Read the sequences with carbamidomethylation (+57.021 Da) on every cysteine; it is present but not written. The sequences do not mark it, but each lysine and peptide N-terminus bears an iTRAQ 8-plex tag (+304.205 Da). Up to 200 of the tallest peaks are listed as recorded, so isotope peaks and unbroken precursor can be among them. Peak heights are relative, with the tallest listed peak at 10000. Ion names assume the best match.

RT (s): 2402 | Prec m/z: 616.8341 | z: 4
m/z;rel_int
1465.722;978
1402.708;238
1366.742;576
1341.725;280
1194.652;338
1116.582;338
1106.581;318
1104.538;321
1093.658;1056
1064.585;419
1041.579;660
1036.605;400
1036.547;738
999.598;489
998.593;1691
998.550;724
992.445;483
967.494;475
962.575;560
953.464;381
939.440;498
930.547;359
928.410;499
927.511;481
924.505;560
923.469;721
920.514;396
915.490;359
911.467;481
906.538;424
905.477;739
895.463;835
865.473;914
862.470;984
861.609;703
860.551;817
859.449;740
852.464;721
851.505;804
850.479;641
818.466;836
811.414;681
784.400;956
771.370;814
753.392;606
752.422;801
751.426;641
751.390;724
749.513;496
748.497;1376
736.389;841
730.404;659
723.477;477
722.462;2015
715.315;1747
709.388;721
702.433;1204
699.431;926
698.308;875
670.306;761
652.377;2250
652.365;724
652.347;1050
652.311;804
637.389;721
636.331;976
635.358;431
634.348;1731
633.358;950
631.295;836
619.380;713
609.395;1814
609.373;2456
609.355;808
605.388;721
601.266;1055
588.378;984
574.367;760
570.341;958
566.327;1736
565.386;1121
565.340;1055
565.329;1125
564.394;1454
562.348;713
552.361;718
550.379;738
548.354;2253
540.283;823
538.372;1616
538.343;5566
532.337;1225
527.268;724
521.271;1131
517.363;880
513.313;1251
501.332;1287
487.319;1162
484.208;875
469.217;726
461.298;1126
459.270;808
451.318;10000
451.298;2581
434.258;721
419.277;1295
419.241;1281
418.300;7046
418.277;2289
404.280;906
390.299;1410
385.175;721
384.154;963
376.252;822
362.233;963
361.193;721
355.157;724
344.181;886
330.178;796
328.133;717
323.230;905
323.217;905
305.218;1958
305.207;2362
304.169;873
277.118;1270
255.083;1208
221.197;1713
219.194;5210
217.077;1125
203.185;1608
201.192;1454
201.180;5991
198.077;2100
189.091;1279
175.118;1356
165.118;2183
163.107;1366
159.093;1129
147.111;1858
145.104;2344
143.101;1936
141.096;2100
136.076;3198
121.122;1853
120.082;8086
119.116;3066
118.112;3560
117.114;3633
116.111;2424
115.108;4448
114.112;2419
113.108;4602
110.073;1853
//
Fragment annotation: 451.318 -> y1 +K, 538.343 -> y2 +S, 609.395 -> y3 +A, 722.462 -> y4 +I, 851.505 -> y5 +E, 998.593 -> y6 +F, 418.300 -> b1 +I, 565.329 -> b2 +M[Oxidation], 652.365 -> b3 +S, 751.426 -> b4 +V, 923.469 -> b6 +N[Deamidated]G, 1036.547 -> b7 +L, 1465.722 -> b11, 1194.652 -> y8-NH3, 501.332 -> b2-CH4SO, 634.348 -> b3-H2O, 905.477 -> b6-H2O, 1106.581 -> b8-NH3, 390.299 -> a1, 113.108 -> tag reporter, 114.112 -> tag reporter, 115.108 -> tag reporter, 116.111 -> tag reporter, 117.114 -> tag reporter, 118.112 -> tag reporter, 119.116 -> tag reporter, 121.122 -> tag reporter, 752.422 -> b4 isotope, 999.598 -> y6 isotope
Top candidate: IM[Oxidation]SVN[Deamidated]GLSENVFEIASK as its M+1 isotope (very low) or IM[Oxidation]SVNGLSEN[Deamidated]VFEIASK as its M+1 isotope (very low) or IM[Oxidation]SVN[Deamidated]GLSEN[Deamidated]VFEIASK (very low)
Precursor neutral mass: 2463.307 Da (M+1 peak)

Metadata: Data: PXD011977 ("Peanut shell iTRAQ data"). Organism(s): Arachis hypogaea. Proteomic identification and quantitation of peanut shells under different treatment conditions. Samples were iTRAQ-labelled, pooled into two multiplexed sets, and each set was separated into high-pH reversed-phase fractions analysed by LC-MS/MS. Sample details: run type: fraction series; material: shell; extract: high-pH reversed-phase peptide fraction; itraq channels: mixed treatment conditions. The protein sample was treated with trypsin for digestion. Measurements were performed with TripleTOF 5600 as the instrument.